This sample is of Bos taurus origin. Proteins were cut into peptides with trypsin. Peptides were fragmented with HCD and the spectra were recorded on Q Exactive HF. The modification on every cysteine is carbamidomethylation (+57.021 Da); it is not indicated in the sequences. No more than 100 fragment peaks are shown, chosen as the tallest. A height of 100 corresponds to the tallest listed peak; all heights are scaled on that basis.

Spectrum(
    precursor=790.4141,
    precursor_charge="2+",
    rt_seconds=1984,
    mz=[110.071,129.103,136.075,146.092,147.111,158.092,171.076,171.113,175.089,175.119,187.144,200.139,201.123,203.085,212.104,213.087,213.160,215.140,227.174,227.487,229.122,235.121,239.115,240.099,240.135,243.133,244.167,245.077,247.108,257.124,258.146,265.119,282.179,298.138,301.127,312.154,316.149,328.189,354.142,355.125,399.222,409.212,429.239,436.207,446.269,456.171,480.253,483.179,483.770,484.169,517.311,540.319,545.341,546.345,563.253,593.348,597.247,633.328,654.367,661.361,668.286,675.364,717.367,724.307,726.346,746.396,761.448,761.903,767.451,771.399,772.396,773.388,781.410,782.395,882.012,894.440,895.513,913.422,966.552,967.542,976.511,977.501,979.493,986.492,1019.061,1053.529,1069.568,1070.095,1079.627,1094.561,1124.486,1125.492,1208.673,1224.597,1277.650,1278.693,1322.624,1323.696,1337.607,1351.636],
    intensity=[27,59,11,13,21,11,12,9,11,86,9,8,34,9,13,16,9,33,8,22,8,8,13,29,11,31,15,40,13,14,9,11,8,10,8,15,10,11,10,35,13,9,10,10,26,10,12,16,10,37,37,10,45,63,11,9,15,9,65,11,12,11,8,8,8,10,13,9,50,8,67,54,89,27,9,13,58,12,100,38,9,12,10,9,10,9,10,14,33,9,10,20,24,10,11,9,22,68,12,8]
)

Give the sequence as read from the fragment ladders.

Given a precursor m/z of 790.4141 and a charge of 2+, the neutral mass equals 1578.814 Da.

Take water plus a proton (19.018) as the start and read the y series from the C-terminus:
y1 175.119: +156.101 = R
y(n) 446.269: +271.150 = a gap that this step does not resolve
y(n) 517.311: +71.042 = A
y(n) 654.367: +137.056 = H
y(n) 767.451: +113.084 = L/I
y(n) 895.513: +128.062 = Q
y(n) 966.552: +71.039 = A
y(n) 1079.627: +113.075 = L/I
y(n) 1208.673: +129.046 = E
y(n) 1323.696: +115.023 = D
Beyond the last y ion, up to the whole peptide (MH+): 256.12 = maybe Q + Q

Reading, N- to C-terminus: <256.12>DELAQLHA<271.150>R (unresolved stretches are given as masses). Each L may be isoleucine.

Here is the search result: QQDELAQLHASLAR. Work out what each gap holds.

QQ accounts for the 256.12 gap (calc. 256.117).
SLA accounts for the 271.150 gap (calc. 271.153).
The whole peptide comes to 1578.811 Da, against 1578.814 measured.

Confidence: near certain, 99%
Peak labels: y1 175.119; y4 446.269; y5 517.311; y6 654.367; y7 767.451; y8 895.513; y9 966.552; y9²⁺ 483.770; y10 1079.627; y10²⁺ 540.319; y11 1208.673; y12 1323.696; b2 257.124; y1-NH3 158.092; y4-NH3 429.239; y13-H2O²⁺ 717.367; b2-H2O 239.115; b2-NH3 240.099; b3-H2O 354.142; b3-NH3 355.125; b4-H2O 483.179; b4-NH3 484.169; b5-NH3 597.247; b6-NH3 668.286; parent-H2O²⁺ 781.410; internal SL 201.123; internal EL-CO 215.140; internal EL 243.133; internal DE 245.077; Imm-H 110.071